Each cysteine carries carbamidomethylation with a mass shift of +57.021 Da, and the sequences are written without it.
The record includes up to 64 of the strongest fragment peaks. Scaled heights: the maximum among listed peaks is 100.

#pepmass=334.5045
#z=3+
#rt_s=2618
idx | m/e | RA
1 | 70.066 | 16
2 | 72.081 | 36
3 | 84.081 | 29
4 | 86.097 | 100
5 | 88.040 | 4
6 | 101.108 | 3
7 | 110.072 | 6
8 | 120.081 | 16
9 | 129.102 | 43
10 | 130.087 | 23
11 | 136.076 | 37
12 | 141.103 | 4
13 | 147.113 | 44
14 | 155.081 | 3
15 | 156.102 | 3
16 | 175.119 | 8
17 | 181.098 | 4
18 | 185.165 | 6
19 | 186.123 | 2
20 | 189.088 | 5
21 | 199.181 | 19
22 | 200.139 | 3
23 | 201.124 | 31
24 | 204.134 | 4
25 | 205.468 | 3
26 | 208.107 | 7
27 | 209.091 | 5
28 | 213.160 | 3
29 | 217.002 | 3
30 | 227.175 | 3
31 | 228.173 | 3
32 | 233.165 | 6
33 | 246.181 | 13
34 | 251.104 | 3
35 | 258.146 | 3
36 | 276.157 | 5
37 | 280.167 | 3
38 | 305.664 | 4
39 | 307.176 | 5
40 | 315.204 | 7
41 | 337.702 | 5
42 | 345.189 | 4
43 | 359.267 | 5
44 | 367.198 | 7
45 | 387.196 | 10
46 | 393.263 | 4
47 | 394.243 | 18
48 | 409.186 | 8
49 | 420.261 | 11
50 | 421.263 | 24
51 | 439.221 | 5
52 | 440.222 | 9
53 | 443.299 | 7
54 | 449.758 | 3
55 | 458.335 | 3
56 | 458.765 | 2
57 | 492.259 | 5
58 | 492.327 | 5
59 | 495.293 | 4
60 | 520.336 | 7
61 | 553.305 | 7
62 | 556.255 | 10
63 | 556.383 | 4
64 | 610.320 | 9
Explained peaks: immonium L/I = 86.10; y1 = 147.11; y1-H2O = 129.10; immonium Y = 136.08; a2 = 201.12; immonium K-NH3 = 84.08; y1-NH3 = 130.09; y6 2+ = 387.20; y5 = 610.32; y3 = 367.20; a1 = 88.04; y5 2+ = 305.66; y2 = 204.13; y4 = 495.29; immonium K = 101.11; y2-H2O = 186.12
Likeliest peptide: DIYDKYGK (99%)
PTMs: none | Molecular formula: C46H68N10O15 | Precursor mass error: +5.1 ppm | Share of listed intensity explained: 51% | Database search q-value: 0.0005 | From protein: DnaJ homolog subfamily B member 6 (DNAJB6, O75190) | Protein positions: 63-70 | Organism: Homo sapiens | Observed mass: 1000.492 Da | Order not fixed by the main ion series: D1-I2

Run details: This one is from Homo sapiens. The study examines how H3.3K27M oncohistones drive CREB5/ID1 expression to sustain stem-like states in diffuse intrinsic pontine glioma (DIPG) cells, and how CREB5 works with the chromatin remodeler BRG1. This dataset is an anti-Flag immunoprecipitation mass spectrometry experiment in DIPG cells, comparing a Flag-tagged bait with an empty vector control. The proteins had been digested by trypsin. Spectra were recorded on Q Exactive HF using HCD fragmentation.